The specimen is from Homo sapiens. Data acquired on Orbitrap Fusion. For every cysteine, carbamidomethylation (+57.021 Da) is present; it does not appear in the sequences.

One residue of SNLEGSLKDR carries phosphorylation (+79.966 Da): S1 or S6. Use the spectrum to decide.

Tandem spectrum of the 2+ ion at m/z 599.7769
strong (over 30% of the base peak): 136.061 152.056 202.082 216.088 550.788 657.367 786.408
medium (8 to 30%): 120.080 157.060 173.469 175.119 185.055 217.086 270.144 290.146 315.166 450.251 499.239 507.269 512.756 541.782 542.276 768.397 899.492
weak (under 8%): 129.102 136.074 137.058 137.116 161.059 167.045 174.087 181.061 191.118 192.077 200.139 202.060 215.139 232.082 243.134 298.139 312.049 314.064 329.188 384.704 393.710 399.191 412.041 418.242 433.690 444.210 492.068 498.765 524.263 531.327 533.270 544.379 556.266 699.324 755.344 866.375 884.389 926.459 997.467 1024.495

Ion evidence (b2 at 202.082, b3 at 315.166 and y8++ at 499.239) fits S6, not S1. The answer is S6, corresponding to SNLEGS[Phospho]LKDR.

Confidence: near certain
Fragment assignments: 174.087 = a2; 175.119 = y1; 185.055 = b2-NH3; 202.082 = b2; 215.139 = internal-LE-CO; 243.134 = internal-LE; 290.146 = y2; 298.139 = b3-NH3; 315.166 = b3; 329.188 = y6-H3PO4++; 393.710 = y7-H3PO4++; 418.242 = y3; 433.690 = y7-H2O++; 444.210 = b4; 450.251 = y8-H3PO4++; 499.239 = y8++; 507.269 = y9-H3PO4++; 531.327 = y4; 550.788 = prec-H3PO4++; 556.266 = y9++; 657.367 = y6-H3PO4; 755.344 = y6; 786.408 = y7-H3PO4; 866.375 = y7-H2O; 884.389 = y7; 899.492 = y8-H3PO4; 926.459 = b9-H3PO4; 997.467 = y8